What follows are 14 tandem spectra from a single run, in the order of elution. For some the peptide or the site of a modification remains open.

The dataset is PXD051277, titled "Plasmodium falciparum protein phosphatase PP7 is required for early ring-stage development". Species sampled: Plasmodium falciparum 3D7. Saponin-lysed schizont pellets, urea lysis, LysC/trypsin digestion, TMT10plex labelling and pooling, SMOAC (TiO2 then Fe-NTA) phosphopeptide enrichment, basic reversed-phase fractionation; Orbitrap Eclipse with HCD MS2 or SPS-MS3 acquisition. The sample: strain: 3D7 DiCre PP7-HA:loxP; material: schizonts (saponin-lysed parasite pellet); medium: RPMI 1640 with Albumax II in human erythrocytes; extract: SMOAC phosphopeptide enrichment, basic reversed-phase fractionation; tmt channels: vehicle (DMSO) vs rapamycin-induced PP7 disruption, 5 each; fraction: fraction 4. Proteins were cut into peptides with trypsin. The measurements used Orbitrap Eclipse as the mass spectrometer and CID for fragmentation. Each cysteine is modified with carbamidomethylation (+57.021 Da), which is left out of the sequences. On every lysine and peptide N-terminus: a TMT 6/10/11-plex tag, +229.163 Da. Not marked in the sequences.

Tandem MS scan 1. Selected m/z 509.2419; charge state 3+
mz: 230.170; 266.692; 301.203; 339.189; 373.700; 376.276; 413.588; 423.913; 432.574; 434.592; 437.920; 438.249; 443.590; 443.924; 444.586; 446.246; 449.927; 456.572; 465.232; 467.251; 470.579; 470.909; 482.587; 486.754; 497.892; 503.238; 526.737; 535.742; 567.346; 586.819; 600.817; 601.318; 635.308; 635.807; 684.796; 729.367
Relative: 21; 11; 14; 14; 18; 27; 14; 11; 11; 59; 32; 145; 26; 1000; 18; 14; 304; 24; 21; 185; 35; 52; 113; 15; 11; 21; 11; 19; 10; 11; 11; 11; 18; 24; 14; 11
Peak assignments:
376.276 y1 +K
266.692 y2++ +R
301.203 y3-H3PO4++
729.367 b4-H3PO4
526.737 b6-H3PO4++
503.238 parent-H2O+++
230.170 cleaved tag
Shortlist:
#1 CRNS(+79.97)S(+79.97)RK - fairly confident

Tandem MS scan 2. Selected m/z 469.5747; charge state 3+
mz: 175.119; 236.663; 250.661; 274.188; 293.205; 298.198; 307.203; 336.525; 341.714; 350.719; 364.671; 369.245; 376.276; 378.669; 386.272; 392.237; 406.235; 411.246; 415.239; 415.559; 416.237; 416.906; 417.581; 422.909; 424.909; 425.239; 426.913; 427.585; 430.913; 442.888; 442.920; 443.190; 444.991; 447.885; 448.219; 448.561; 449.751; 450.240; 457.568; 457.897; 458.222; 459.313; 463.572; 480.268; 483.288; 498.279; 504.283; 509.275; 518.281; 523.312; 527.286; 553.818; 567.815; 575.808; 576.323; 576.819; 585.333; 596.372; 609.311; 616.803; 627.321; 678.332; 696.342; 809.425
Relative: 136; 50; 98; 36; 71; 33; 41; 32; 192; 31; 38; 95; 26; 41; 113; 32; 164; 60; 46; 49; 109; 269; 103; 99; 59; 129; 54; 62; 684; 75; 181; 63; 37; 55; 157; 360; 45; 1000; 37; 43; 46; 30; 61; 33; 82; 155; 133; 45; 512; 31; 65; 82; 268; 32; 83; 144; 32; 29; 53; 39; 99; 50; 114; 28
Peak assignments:
175.119 y1 +R
274.188 y2 +V
411.246 y3 +H
498.279 y4 +S
627.321 y5 +E
386.272 b1 +R
250.661 b2++ +N
307.203 b3++ +L
616.803 b8++
480.268 y4-H2O
609.311 y5-H2O
696.342 y6-H3PO4
809.425 y7-H3PO4
483.288 b2-NH3
596.372 b3-NH3
298.198 b3-H2O++
341.714 b4-H3PO4++
406.235 b5-H3PO4++
449.751 b6-H3PO4++
518.281 b7-H3PO4++
567.815 b8-H3PO4++
463.572 parent-H2O+++
Shortlist:
#1 RNLS(+79.97)ESHVR - confident

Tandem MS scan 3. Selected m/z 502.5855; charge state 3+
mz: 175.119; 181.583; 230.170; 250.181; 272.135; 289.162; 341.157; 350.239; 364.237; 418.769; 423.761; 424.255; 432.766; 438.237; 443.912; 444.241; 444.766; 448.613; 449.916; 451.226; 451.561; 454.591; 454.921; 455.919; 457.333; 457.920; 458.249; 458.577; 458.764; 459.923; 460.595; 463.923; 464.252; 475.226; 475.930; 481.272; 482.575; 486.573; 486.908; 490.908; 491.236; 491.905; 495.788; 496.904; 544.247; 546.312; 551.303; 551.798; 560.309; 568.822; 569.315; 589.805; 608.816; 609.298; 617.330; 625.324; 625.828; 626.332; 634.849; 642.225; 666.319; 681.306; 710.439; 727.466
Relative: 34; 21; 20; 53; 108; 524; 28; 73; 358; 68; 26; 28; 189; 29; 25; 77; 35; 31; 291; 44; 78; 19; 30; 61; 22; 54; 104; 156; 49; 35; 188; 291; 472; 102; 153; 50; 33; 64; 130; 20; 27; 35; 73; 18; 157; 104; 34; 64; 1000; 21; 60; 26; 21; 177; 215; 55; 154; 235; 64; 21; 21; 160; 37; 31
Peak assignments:
175.119 y1 +R
289.162 y2 +N
475.226 y4 +GE
642.225 y5 +S(+79.97)
250.181 b2++ +LR
727.466 b4 +VE
364.237 b4++
432.766 b5++ +H
609.298 b8++ +S(+79.97)GE
666.319 b9++ +N
272.135 y2-NH3
544.247 y5-H3PO4
681.306 y6-H3PO4
341.157 y6-H3PO4++
710.439 b4-NH3
423.761 b5-H2O++
424.255 b5-NH3++
495.788 b7-H3PO4++
560.309 b8-H3PO4++
617.330 b9-H3PO4++
230.170 cleaved tag
Shortlist:
#1 LRVEHS(+79.97)GENR - confident

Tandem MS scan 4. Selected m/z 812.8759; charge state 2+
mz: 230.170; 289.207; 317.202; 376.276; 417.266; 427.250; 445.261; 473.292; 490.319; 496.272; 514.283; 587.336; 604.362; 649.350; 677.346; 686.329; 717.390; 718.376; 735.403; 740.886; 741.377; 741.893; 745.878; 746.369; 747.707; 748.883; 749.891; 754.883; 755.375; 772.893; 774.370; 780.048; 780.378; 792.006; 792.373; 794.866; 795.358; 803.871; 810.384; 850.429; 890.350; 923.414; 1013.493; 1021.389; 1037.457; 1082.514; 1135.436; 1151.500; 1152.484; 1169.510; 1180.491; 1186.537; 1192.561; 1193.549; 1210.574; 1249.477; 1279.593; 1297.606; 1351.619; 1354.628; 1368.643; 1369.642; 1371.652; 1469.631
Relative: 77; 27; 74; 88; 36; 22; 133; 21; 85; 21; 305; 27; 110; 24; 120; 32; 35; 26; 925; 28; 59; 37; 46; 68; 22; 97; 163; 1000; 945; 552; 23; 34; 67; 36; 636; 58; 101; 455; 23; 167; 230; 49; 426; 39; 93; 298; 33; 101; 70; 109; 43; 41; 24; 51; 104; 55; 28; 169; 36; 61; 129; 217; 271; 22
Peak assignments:
376.276 y1 +K
490.319 y2 +N
604.362 y3 +N
735.403 y4 +M
850.429 y5 +D
1013.493 y6 +Y
1180.491 y7 +S(+79.97)
317.202 b1 +S
445.261 b2 +Q
890.350 b5 +S(+79.97)YD
1021.389 b6 +M
1135.436 b7 +N
1249.477 b8 +N
473.292 y2-NH3
587.336 y3-NH3
717.390 y4-H2O
718.376 y4-NH3
1082.514 y7-H3PO4
1210.574 y8-H3PO4
427.250 b2-H2O
514.283 b3-H3PO4
677.346 b4-H3PO4
792.373 b5-H3PO4
923.414 b6-H3PO4
1037.457 b7-H3PO4
1151.500 b8-H3PO4
289.207 a1
417.266 a2
803.871 parent-H2O++
230.170 cleaved tag
Shortlist:
#1 SQS(+79.97)YDMNNK - confident

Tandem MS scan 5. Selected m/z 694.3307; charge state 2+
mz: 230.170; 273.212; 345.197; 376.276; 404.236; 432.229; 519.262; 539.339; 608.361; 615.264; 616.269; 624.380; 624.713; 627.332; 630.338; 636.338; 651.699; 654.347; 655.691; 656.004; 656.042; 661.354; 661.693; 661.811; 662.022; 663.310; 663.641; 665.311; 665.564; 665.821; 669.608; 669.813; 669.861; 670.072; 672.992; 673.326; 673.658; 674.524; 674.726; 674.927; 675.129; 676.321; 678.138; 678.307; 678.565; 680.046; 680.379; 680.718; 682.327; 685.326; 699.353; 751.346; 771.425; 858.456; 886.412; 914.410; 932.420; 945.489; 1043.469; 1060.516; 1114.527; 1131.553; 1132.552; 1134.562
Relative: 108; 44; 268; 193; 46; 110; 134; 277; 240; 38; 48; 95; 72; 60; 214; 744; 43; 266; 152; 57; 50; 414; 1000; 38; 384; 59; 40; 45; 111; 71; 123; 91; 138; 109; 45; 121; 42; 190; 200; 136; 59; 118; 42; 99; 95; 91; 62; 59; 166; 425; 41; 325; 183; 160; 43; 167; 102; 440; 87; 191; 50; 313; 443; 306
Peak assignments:
376.276 y1 +K
539.339 y2 +Y
1043.469 y6
345.197 b1 +D
432.229 b2 +S
519.262 b3 +S
682.327 b4 +Y
608.361 y3-H3PO4
771.425 y4-H3PO4
858.456 y5-H3PO4
945.489 y6-H3PO4
751.346 b5-H3PO4
914.410 b6-H3PO4
404.236 a2
685.326 parent-H2O++
230.170 cleaved tag
Shortlist:
#1 DSSYS(+79.97)YK - confident

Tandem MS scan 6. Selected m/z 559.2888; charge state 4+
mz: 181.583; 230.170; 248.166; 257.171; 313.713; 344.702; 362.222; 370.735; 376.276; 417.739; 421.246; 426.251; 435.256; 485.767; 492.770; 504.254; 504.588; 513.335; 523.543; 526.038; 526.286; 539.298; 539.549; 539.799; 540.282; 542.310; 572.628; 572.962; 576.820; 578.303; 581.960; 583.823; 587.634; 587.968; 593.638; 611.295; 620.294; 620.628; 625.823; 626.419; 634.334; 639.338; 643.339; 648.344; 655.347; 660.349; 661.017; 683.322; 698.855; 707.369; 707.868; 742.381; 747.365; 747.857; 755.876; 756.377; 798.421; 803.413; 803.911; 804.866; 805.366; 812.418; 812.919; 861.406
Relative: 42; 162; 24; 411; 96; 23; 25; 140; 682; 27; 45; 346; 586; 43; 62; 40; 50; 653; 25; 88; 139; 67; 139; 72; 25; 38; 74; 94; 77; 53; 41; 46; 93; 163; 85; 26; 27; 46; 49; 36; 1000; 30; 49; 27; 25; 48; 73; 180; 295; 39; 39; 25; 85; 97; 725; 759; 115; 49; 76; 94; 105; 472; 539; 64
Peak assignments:
376.276 y1 +K
513.335 y2 +H
257.171 y2++
626.419 y3 +L
313.713 y3++
370.735 y4++ +N
435.256 y5++ +E
492.770 y6++ +D
421.246 b5++
485.767 b6++ +E
542.310 b7++ +L
683.322 b9++ +S(+79.97)D
804.866 b11++ +EN
861.406 b12++ +L
620.294 b13+++ +H
362.222 y4-NH3++
426.251 y5-H2O++
583.823 y8-H3PO4++
648.344 y9-H3PO4++
576.820 b8-H3PO4++
634.334 b9-H3PO4++
698.855 b10-H3PO4++
755.876 b11-H3PO4++
812.418 b12-H3PO4++
230.170 cleaved tag
620.628 b13+++ 13C
756.377 b11-H3PO4++ 13C
805.366 b11++ 13C
812.919 b12-H3PO4++ 13C
Shortlist:
#1 LNNNRELS(+79.97)DENLHK - confident

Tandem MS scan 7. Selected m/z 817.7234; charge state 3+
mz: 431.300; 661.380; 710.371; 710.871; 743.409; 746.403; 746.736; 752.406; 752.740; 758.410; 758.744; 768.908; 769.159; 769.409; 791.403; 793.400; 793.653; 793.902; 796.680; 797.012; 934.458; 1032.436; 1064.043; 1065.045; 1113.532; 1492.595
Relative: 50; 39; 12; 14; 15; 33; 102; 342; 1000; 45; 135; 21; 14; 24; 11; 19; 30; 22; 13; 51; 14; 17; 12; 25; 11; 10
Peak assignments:
431.300 y3++ +QKK
710.371 y7++
1032.436 b6
661.380 y7-H3PO4++
934.458 b6-H3PO4
1492.595 b10-H3PO4
710.871 y7++ 13C
Shortlist:
#1 RS(+79.97)NYSDFS(+79.97)EDQKK - tentative
#2 RSNYS(+79.97)DFS(+79.97)EDQKK - doubtful

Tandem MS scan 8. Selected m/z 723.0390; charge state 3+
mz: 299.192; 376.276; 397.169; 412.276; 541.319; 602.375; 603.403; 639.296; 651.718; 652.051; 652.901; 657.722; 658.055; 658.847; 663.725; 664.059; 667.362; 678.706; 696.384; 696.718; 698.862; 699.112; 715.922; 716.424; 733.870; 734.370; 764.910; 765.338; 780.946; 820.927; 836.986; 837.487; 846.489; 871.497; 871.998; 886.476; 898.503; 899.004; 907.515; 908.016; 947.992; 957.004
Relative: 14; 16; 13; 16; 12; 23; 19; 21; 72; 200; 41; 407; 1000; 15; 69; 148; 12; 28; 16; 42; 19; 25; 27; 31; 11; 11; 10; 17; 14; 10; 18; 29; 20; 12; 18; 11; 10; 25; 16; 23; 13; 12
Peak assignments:
376.276 y1 +K
603.403 y3 +NL
846.489 y5 +NE
602.375 y6++ +K
652.901 y7++ +T
764.910 y9++ +GS(+79.97)
397.169 b1 +S(+79.97)
639.296 b3 +IE
715.922 y9-H3PO4++
820.927 y10-NH3++
836.986 y11-H3PO4++
412.276 b2-H3PO4
541.319 b3-H3PO4
765.338 b5-H3PO4
733.870 b9-H3PO4++
716.424 y9-H3PO4++ 13C
734.370 b9-H3PO4++ 13C
837.487 y11-H3PO4++ 13C
Shortlist:
#1 S(+79.97)IEGS(+79.97)TKNENLK - fairly confident

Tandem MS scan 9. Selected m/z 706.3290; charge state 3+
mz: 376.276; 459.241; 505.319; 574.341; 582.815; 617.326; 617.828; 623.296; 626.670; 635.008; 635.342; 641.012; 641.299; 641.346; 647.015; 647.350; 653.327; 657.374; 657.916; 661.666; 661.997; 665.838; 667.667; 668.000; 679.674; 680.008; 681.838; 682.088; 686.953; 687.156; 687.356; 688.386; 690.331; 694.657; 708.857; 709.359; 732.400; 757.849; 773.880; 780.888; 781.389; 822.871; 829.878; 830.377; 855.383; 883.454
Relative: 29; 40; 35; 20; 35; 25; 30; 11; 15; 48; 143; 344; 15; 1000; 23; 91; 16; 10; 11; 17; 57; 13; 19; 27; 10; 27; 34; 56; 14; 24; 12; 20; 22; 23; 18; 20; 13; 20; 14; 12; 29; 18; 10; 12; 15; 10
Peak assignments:
376.276 y1 +K
505.319 y2 +E
829.878 y11++
459.241 b2 +ND
582.815 b8++
574.341 y3-H3PO4
688.386 y4-H3PO4
855.383 y5-H3PO4
623.296 y8-H3PO4++
780.888 y11-H3PO4++
617.326 b9-H3PO4++
757.849 b11-H3PO4++
617.828 b9-H3PO4++ 13C
830.377 y11++ 13C
Shortlist:
#1 NDITTSFRS(+79.97)NS(+79.97)EK - fairly confident

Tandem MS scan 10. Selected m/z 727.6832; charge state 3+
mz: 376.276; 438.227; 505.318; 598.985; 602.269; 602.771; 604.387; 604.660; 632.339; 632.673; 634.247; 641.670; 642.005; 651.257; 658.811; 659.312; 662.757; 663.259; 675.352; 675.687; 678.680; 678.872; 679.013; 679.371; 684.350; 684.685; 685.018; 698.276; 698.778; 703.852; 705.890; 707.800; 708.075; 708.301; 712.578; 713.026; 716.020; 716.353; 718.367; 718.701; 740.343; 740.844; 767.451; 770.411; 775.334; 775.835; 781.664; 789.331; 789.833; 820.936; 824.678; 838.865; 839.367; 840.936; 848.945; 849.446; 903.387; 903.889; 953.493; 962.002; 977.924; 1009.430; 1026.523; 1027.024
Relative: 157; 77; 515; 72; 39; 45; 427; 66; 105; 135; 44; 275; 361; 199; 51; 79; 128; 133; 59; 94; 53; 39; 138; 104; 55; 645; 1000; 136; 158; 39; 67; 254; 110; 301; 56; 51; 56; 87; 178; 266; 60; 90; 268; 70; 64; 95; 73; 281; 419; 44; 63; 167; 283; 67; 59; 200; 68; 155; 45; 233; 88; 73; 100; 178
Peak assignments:
376.276 y1 +K
505.318 y2 +E
604.387 y3 +V
767.451 y4 +Y
651.257 b8++
707.800 b9++ +L
789.331 b10++ +Y
838.865 b11++ +V
903.387 b12++ +E
602.269 b8-H3PO4++
658.811 b9-H3PO4++
740.343 b10-H3PO4++
602.771 b8-H3PO4++ 13C
659.312 b9-H3PO4++ 13C
708.301 b9++ 13C
740.844 b10-H3PO4++ 13C
789.833 b10++ 13C
839.367 b11++ 13C
Shortlist:
#1 HIYNS(+79.97)M(+15.99)DDLYVEK - fairly confident

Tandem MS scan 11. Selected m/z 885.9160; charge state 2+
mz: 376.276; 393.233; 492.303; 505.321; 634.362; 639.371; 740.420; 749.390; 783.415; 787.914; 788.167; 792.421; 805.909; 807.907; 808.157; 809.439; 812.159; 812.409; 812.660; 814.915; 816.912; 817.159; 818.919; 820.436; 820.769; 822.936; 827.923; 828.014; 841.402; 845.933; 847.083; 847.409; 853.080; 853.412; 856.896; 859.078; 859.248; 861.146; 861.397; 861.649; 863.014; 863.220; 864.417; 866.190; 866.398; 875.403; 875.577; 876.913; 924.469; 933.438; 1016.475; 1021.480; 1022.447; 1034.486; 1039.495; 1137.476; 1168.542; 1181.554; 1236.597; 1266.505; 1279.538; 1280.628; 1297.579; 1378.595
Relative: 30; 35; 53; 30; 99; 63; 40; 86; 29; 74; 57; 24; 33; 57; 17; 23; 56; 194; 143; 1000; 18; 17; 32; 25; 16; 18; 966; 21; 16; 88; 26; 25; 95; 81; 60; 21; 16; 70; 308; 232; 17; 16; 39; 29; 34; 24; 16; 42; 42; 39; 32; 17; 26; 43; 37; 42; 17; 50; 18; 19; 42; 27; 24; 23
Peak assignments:
376.276 y1 +K
505.321 y2 +E
634.362 y3 +E
749.390 y4 +D
864.417 y5 +D
1279.538 y8 +FTS(+79.97)
1378.595 y9 +V
393.233 b1 +Y
492.303 b2 +V
639.371 b3 +F
740.420 b4 +T
1022.447 b6 +S(+79.97)D
1137.476 b7 +D
1266.505 b8 +E
933.438 y6-H3PO4
1034.486 y7-H3PO4
1181.554 y8-H3PO4
1280.628 y9-H3PO4
809.439 b5-H3PO4
924.469 b6-H3PO4
1039.495 b7-H3PO4
1168.542 b8-H3PO4
1297.579 b9-H3PO4
876.913 parent-H2O++
Shortlist:
#1 YVFTS(+79.97)DDEEK - confident

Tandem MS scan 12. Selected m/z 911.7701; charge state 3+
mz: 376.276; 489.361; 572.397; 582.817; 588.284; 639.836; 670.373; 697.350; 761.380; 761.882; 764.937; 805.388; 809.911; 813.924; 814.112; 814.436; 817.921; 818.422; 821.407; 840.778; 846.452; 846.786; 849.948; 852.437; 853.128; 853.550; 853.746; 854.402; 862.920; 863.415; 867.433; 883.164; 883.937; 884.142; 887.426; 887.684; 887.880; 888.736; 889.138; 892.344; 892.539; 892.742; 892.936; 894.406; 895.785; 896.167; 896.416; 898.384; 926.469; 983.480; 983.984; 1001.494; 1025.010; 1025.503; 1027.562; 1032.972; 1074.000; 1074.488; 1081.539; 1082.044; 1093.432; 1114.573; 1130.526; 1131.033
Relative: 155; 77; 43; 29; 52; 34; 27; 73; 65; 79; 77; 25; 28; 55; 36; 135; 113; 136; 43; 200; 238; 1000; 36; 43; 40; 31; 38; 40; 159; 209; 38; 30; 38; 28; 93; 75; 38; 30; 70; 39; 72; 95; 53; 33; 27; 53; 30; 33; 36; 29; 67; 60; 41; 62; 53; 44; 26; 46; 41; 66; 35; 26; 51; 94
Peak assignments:
376.276 y1 +K
489.361 y2 +I
670.373 y3 +T(+79.97)
1131.033 y16++
588.284 b3 +NED
1027.562 b7
582.817 b8++ +H
639.836 b9++ +N
697.350 b10++ +D
761.380 b11++ +Q
817.921 b12++ +L
572.397 y3-H3PO4
1001.494 y6-H3PO4
1114.573 y7-H3PO4
894.406 y12-H2O++
1082.044 y16-H3PO4++
852.437 b13-H3PO4++
983.480 b15-H3PO4++
1130.526 b17-H3PO4++
761.882 b11++ 13C
818.422 b12++ 13C
Shortlist:
#1 NEDILNVHNDQLS(+79.97)FDT(+79.97)IK - confident

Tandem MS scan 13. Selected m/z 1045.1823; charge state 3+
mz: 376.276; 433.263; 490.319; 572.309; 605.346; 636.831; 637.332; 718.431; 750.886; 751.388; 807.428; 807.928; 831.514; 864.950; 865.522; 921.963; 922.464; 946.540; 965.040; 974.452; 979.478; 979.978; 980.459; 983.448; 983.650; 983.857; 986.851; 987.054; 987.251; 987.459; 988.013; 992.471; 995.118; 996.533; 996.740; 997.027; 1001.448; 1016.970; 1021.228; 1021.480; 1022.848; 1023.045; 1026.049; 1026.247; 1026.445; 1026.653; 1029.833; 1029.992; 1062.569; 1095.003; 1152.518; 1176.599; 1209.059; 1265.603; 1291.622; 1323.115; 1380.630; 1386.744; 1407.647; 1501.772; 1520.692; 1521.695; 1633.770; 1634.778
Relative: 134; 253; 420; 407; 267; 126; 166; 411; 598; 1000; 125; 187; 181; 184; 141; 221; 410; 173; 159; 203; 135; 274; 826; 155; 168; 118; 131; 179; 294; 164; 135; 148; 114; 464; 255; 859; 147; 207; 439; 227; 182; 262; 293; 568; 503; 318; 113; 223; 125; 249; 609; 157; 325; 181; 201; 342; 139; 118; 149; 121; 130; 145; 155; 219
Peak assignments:
376.276 y1 +K
490.319 y2 +N
605.346 y3 +D
718.431 y4 +I
831.514 y5 +I
946.540 y6 +D
1176.599 y8 +DD
1291.622 y9 +D
1520.692 y11 +ND
1633.770 y12 +L
865.522 b3 +KYD
433.263 b3++
572.309 b5++ +YD
636.831 b6++ +E
750.886 b8++ +ID
807.428 b9++ +L
921.963 b11++ +ND
979.478 b12++ +D
987.459 y15-NH3++
637.332 b6++ 13C
751.388 b8++ 13C
807.928 b9++ 13C
922.464 b11++ 13C
979.978 b12++ 13C
1521.695 y11 13C
1634.778 y12 13C
Shortlist:
#1 KYDYDEIDLNDDDDDIIDNK - confident

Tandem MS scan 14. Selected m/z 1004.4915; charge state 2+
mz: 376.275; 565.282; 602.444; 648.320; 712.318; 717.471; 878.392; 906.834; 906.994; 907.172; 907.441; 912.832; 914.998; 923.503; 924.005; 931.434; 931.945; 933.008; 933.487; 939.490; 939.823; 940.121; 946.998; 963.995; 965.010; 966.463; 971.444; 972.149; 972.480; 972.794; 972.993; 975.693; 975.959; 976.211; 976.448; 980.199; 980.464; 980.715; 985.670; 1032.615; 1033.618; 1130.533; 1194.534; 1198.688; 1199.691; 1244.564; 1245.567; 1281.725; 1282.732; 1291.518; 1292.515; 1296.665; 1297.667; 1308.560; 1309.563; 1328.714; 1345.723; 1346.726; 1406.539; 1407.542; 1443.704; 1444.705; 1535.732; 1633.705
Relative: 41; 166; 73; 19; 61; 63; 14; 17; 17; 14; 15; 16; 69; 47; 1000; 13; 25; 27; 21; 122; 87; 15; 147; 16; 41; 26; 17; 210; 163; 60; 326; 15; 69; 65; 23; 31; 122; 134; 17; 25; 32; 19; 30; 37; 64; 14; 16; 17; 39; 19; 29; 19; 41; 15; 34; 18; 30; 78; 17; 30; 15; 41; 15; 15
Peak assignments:
376.275 y1 +K
602.444 y3 +LL
717.471 y4 +D
1032.615 y7 +SLD
1296.665 y9 +PS(+79.97)
1443.704 y10 +M(+15.99)
565.282 b3 +GYD
712.318 b4 +M(+15.99)
1291.518 b9
1406.539 b10 +D
1198.688 y9-H3PO4
1345.723 y10-H3PO4
648.320 b4-CH4SO
878.392 b6-H3PO4
1308.560 b10-H3PO4
1033.618 y7 13C
1292.515 b9 13C
Shortlist:
#1 GYDM(+15.99)PS(+79.97)SLDDLLK - fairly confident
#2 GYDM(+15.99)PSS(+79.97)LDDLLK - doubtful